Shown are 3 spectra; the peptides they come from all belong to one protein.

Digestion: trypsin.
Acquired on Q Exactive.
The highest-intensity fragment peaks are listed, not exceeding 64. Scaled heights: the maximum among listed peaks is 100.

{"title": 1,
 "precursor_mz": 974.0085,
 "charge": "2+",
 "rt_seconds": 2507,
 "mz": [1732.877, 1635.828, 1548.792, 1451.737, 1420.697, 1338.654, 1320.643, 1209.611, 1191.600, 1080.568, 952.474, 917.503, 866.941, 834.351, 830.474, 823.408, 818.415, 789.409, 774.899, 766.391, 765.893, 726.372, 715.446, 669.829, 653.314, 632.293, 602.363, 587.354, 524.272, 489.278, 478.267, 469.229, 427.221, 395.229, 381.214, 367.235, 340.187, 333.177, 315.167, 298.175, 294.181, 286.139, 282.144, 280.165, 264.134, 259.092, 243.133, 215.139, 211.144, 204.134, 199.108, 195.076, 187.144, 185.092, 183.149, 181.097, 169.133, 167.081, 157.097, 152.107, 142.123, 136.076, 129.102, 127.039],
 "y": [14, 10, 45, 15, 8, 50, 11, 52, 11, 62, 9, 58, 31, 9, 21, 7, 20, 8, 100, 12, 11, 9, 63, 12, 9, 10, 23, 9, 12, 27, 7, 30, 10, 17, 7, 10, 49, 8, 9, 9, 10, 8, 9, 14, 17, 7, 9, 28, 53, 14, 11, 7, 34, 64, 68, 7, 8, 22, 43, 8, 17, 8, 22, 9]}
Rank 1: LTPSPLEEYSDILREGK (99%)
Ion assignments: y1-H2O = 129.102, imm(Y) = 136.076, int PS-CO = 157.097, int PS-H2O = 167.081, int TP-H2O = 181.097, int PL-CO = 183.149, int PS = 185.092, a2 = 187.144, int TP = 199.108, y2 = 204.134, int PL = 211.144, b2 = 215.139, int LE = 243.133, int EE = 259.092, int PSP-H2O = 264.134, int SPL-H2O = 280.165, int PSP = 282.144, int TPS = 286.139, b3-H2O = 294.181, int SPL = 298.175, y3-H2O = 315.167, y3 = 333.177, int PLE = 340.187, b4-H2O = 381.214, int PSPL = 395.229, int SPLE = 427.221, int PLEE = 469.229, b5-H2O = 478.267, y4 = 489.278, int PSPLE = 524.272, y5 = 602.363, int PLEEY = 632.293, int PSPLEE = 653.314, y11^2+ = 669.829, y6 = 715.446, y12^2+ = 726.372, y13-H2O^2+ = 765.893, y13-NH3^2+ = 766.391, y13^2+ = 774.899, y14^2+ = 818.415, y7 = 830.474, y15^2+ = 866.941, y8 = 917.503, y9 = 1080.568, y10-H2O = 1191.600, y10 = 1209.611, y11-H2O = 1320.643, y11 = 1338.654, y12 = 1451.737, y13 = 1548.792, y14 = 1635.828, y15 = 1732.877

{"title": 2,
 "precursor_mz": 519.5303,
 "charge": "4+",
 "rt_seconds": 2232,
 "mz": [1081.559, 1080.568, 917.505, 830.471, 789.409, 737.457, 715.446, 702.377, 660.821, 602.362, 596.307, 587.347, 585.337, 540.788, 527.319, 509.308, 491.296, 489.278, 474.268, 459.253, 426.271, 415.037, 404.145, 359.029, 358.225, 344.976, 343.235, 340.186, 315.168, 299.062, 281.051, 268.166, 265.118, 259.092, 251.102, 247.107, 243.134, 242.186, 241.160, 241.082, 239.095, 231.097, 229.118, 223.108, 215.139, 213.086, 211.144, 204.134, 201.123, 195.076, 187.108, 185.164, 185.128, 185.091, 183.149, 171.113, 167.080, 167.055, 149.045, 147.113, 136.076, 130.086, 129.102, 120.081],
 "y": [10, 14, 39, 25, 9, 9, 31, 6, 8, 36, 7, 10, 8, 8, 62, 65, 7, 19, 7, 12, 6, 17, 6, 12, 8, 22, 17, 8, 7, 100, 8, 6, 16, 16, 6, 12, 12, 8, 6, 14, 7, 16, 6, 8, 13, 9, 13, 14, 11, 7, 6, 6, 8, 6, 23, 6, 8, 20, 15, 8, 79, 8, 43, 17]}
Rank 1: KLTPSPLEEYSDILREGK (99%)
Ion assignments: y1-H2O = 129.102, y1-NH3 = 130.086, imm(Y) = 136.076, y1 = 147.113, int PS-H2O = 167.080, int PL-CO = 183.149, int PS = 185.091, y2-NH3 = 187.108, int DI-CO = 201.123, y2 = 204.134, int PL = 211.144, int LT = 215.139, int YS-CO = 223.108, int DI = 229.118, int EE-CO = 231.097, int EE-H2O = 241.082, b2 = 242.186, int LE = 243.134, int YS = 251.102, int EE = 259.092, y3-H2O = 315.168, int PLE = 340.186, b3 = 343.235, y6^2+ = 358.225, y8^2+ = 459.253, y4 = 489.278, b5-H2O = 509.308, b5 = 527.319, y9^2+ = 540.788, y5-NH3 = 585.337, y10-H2O^2+ = 596.307, y5 = 602.362, y11-H2O^2+ = 660.821, y6 = 715.446, b7 = 737.457, y7 = 830.471, y8 = 917.505, y9 = 1080.568

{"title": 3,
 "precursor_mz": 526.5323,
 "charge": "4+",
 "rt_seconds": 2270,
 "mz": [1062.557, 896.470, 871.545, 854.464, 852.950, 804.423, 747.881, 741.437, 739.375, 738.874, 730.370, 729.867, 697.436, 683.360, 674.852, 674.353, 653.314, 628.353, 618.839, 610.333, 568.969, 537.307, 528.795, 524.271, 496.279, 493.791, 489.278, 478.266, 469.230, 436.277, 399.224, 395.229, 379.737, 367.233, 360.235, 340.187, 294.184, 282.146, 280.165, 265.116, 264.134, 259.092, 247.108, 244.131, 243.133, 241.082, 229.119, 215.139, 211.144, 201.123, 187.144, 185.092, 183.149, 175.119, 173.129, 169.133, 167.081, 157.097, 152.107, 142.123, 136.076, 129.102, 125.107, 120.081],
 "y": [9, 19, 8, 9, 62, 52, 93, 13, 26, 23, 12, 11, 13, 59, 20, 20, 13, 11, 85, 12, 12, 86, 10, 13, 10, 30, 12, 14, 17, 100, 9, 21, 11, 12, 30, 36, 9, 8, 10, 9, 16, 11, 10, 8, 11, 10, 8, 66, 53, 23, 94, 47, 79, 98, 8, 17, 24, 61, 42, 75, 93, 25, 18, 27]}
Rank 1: LTPSPLEEYSDILREGKR (99%)
Ion assignments: imm(Y) = 136.076, int PS-CO = 157.097, int PS-H2O = 167.081, y1 = 175.119, int PL-CO = 183.149, int PS = 185.092, a2 = 187.144, int DI-CO = 201.123, int PL = 211.144, b2 = 215.139, int DI = 229.119, int EE-H2O = 241.082, int LE = 243.133, int EE = 259.092, int PSP-H2O = 264.134, int PSP = 282.146, b3-H2O = 294.184, int PLE = 340.187, y3 = 360.235, y6^2+ = 379.737, int PSPL = 395.229, b4 = 399.224, y7^2+ = 436.277, int PLEE = 469.230, b5-H2O = 478.266, y4 = 489.278, y8^2+ = 493.791, b5 = 496.279, int PSPLE = 524.271, y9-NH3^2+ = 528.795, y9^2+ = 537.307, y14^3+ = 568.969, y10^2+ = 618.839, y5-NH3 = 628.353, int PSPLEE = 653.314, y11-H2O^2+ = 674.353, y11-NH3^2+ = 674.852, y11^2+ = 683.360, y12-H2O^2+ = 738.874, y12-NH3^2+ = 739.375, y6-NH3 = 741.437, y12^2+ = 747.881, y13^2+ = 804.423, y14^2+ = 852.950, y7 = 871.545, y15^2+ = 896.470

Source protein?
Small ribosomal subunit protein uS5 (AA0117_g2413, A0A177E3F8, Alternaria alternata).

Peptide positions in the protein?
KLTPSPLEEYSDILREGK (241-258), LTPSPLEEYSDILREGK (242-258), LTPSPLEEYSDILREGKR (242-259).

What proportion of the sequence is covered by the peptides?
They cover 7% of the protein, 19 of its 260 residues.